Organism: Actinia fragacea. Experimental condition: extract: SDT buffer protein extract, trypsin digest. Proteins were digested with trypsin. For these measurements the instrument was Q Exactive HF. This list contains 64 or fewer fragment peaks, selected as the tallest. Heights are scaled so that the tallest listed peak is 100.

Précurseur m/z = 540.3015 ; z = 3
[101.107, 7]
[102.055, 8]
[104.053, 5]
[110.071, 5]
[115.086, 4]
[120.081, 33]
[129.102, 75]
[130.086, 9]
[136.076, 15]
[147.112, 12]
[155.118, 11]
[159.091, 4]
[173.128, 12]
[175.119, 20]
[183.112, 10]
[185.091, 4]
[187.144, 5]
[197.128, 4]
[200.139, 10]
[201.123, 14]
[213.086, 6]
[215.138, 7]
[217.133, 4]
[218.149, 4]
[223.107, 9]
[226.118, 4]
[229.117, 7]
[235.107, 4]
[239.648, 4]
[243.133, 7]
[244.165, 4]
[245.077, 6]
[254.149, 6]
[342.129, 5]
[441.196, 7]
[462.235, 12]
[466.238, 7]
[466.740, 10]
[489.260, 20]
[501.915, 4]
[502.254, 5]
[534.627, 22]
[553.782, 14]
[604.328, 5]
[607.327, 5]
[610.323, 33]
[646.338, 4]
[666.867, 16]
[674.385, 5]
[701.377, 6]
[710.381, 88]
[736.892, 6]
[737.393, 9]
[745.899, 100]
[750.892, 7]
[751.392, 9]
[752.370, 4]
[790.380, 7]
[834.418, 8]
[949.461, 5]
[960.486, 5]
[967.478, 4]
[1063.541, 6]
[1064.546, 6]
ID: KASILEGLAEEFRR
Estimated probability: 99%
Lower-ranked matches: none found
Mods: none
Calculated monoisotopic mass: 1617.8839 Da
Precursor mass error: -0.7 ppm
Share of listed intensity explained: 59%
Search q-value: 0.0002
Precursor neutral mass: 1617.883 Da
Identified fragments: 745.899: y13++, 710.381: y12++, 120.081: imm(F), 610.323: y10++, 534.627: prec-NH3+++, 175.119: y1+, 489.260: y8++, 666.867: y11++, 553.782: y9++, 201.123: SI internal, 173.128: SI-CO internal, 183.112: b2-NH3+, 200.139: b2+, 737.393: y13-NH3++, 102.055: imm(E), 101.107: a1+, 790.380: y6-NH3+, 243.133: LE internal, 215.138: LE-CO internal, 701.377: y12-H2O++, 736.892: y13-H2O++, 960.486: y8-NH3+, 607.327: y4+, 239.648: y3++